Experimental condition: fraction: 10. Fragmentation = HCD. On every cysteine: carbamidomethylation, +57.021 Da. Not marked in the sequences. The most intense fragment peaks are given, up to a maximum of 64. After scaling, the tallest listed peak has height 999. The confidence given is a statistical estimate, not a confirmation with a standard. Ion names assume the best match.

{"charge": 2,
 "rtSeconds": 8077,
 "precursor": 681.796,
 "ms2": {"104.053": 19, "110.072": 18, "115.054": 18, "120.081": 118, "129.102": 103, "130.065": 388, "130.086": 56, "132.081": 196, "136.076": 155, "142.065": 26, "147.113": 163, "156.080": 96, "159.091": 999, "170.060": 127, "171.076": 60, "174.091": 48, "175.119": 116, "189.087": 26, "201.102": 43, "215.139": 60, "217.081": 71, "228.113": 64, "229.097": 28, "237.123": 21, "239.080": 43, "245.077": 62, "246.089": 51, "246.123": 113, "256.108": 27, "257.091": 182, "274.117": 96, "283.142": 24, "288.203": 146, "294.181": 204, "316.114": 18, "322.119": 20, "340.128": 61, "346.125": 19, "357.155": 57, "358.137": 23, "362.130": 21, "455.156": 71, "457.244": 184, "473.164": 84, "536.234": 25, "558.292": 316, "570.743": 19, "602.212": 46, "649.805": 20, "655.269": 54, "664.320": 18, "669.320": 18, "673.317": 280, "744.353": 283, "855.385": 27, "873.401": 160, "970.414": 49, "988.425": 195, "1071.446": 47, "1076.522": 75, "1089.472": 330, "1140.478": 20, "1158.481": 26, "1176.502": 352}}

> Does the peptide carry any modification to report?
Yes. Mods: deamidation on N7.

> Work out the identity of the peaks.
120.08 (immonium F), 129.10 (y1-H2O), 130.09 (y1-NH3), 136.08 (immonium Y), 147.11 (y1), 159.09 (immonium W), 171.08 (ST-H2O internal), 189.09 (ST internal), 217.08 (TD internal), 245.08 (DE internal), 246.12 (a2), 256.11 (b2-H2O), 274.12 (b2), 294.18 (y2), 316.11 (DEA internal), 346.13 (TDE internal), 357.16 (b3-H2O), 457.24 (y3), 536.23 (y9-H2O 2+), 558.29 (y4), 673.32 (y5), 744.35 (y6), 855.39 (y7-H2O), 873.40 (y7), 970.41 (y8-H2O), 988.43 (y8), 1089.47 (y9), 1176.50 (y10)

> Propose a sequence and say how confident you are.
WSTDEAN[Deamidated]TYFK (prob. 0.99)

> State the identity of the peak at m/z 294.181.
At m/z 294.181: y2, corresponding to the last 2 residues (FK), charge 1+.

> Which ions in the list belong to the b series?
b2.